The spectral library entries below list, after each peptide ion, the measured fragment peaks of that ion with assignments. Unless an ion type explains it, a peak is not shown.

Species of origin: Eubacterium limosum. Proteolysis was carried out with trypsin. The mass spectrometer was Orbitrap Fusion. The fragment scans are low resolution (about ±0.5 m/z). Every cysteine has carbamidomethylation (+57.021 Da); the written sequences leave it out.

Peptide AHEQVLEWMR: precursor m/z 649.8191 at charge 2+
209.24 37 b2
338.12 15 b3
492.53 18 y3
565.30 17 b5
640.86 81 prec-H2O^2
734.35 19 y5
807.39 33 b7
833.57 16 y6
961.69 36 y7
1090.61 100 y8
1091.53 15 y8 isotope
ID confidence: secure

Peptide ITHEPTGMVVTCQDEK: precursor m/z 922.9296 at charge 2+
352.27 8 b3
453.30 3 a4
481.30 25 b4
482.29 3 b4 isotope
679.28 8 y5
780.37 15 y6
781.43 4 y6 isotope
816.07 50 y14^2
866.70 6 y15^2
867.57 7 b8
879.49 12 y7
880.44 4 y7 isotope
914.16 13 prec-H2O^2
966.51 10 b9
967.54 3 b9 isotope
978.57 8 y8
979.58 3 y8 isotope
1065.73 12 b10
1066.65 5 b10 isotope
1109.67 4 y9
1166.68 10 b11 or y10
1346.79 4 y12-H2O
1364.73 100 y12
1365.71 45 y12 isotope
1476.84 3 y13-NH3
1493.74 12 y13
1494.76 6 y13 isotope
1569.77 11 b14
1570.83 5 b14 isotope
ID confidence: secure